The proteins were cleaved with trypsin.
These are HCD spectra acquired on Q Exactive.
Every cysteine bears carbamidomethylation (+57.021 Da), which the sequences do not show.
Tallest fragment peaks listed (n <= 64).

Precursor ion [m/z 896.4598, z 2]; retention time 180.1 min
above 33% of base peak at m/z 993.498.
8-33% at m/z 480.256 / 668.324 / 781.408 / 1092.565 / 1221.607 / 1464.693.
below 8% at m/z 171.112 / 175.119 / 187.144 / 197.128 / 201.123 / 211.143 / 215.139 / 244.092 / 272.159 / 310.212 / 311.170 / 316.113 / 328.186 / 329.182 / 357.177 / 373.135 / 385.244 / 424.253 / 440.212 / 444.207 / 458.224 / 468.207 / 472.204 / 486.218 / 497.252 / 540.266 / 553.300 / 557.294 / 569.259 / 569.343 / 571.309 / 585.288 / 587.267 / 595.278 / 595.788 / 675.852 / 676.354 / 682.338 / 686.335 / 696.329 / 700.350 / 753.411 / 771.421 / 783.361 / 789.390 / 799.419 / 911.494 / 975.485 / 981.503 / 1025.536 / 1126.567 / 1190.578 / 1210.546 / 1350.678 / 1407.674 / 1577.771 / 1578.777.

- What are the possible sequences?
  1. LTIGGEEVPLSTDGTFR, 99%

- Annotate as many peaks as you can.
  171.112 (internal-IG), 175.119 (y1), 187.144 (a2), 197.128 (b2-18), 201.123 (internal-LS), 211.143 (internal-PL), 215.139 (b2), 244.092 (internal-GGE), 272.159 (internal-TIG), 310.212 (b3-18), 316.113 (internal-GEE), 329.182 (internal-TIGG), 357.177 (internal-IGGE), 373.135 (internal-GGEE), 385.244 (b4), 424.253 (b5-18), 440.212 (y8-17^2), 480.256 (y4), 497.252 (y9^2), 553.300 (b6-18), 571.309 (b6), 595.278 (y5), 682.338 (b7-18), 696.329 (y6), 700.350 (b7), 771.421 (a8), 781.408 (b8-18), 783.361 (y7), 789.390 (y15^2), 799.419 (b8), 975.485 (y9-18), 993.498 (y9), 1092.565 (y10), 1221.607 (y11), 1407.674 (y13), 1464.693 (y14), 1577.771 (y15), 1578.777 (y15 isotope)

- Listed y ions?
  y1, y4, y5, y6, y7, y9, y10, y11, y13, y14 and y15.

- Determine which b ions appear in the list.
  b2, b4, b6, b7 and b8.

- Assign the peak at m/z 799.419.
  The signal at m/z 799.419 is annotated b8: the first 8 residues (LTIGGEEV), charge 1+.